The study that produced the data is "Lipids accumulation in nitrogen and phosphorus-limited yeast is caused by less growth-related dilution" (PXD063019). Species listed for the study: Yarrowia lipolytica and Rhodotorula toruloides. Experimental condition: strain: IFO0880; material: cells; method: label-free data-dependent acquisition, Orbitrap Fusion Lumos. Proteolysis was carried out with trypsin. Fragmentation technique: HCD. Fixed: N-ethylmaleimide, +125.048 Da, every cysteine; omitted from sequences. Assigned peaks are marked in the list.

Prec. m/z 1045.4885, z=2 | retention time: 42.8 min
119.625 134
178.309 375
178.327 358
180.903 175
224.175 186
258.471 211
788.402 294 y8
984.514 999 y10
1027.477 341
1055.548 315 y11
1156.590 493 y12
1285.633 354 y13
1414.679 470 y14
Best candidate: DSVM[Oxidation]QVEETAPVQADAGAQK [0.90]
Mods: oxidation on M4
Chemical formula: C85H140N24O35S
Calculated mass: 2088.9634 Da
Share of listed intensity explained: 62%
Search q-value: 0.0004
Order not shown by the fragments: D1-V6, P11-V12, Q13-K20